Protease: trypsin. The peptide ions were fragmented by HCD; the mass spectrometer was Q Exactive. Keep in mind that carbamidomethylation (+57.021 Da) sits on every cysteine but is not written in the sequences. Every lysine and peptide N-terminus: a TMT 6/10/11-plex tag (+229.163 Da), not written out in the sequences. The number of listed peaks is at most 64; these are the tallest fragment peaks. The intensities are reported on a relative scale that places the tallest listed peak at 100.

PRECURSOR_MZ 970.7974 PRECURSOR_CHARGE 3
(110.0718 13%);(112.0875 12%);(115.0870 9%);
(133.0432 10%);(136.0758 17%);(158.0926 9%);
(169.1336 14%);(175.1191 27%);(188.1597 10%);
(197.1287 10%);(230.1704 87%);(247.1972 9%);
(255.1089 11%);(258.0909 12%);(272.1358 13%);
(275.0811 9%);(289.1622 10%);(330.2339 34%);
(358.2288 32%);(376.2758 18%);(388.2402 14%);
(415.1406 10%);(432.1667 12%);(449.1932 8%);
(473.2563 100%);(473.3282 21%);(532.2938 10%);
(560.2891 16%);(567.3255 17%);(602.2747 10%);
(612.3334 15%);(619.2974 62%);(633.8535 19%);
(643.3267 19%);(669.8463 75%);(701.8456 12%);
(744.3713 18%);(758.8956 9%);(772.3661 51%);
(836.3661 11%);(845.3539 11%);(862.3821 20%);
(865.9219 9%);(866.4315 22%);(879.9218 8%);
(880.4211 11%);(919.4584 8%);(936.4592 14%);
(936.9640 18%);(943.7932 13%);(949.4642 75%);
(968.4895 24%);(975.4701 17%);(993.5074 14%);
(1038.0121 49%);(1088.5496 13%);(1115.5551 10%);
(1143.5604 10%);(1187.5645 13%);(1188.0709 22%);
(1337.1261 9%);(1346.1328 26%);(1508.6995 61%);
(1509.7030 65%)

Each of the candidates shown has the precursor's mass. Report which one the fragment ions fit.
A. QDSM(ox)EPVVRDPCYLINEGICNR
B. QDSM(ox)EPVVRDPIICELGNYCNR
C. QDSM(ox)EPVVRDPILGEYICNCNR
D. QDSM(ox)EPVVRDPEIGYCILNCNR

Which one? A, QDSM(ox)EPVVRDPCYLINEGICNR. In terms of matched b and y ions, the counts are 14 for A, 10 for B, 10 for C and 10 for D.

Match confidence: firm
Fragment matches:
* 473.2563 = b2+
* 230.1704 = whole tag
* 949.4642 = precursor-CH4SO+++
* 1509.7030 = y12+ iso1
* 619.2974 = y5+
* 1508.6995 = y12+
* 772.3661 = b5-CH4SO+
* 1038.0121 = y17++
* 330.2339 = a1+
* 358.2288 = b1+
* 175.1191 = y1+
* 968.4895 = b7-CH4SO+
* 862.3821 = y7+
* 643.3267 = b4-CH4SO+
* 136.0758 = Imm-Y
* 975.4701 = y8+
* 567.3255 = int(PVVRD)
* 560.2891 = b3+
* 272.1358 = y2-NH3+
* 1088.5496 = y9+
* 432.1667 = y3-NH3+
* 701.8456 = b10++
* 112.0875 = Imm-R-NH3
* 836.3661 = b5+
* 845.3539 = y7-NH3+
* 289.1622 = y2+
* 602.2747 = y5-NH3+
* 532.2938 = a3+
* 133.0432 = Imm-C(cam)
* 158.0926 = y1-NH3+
* 449.1932 = y3+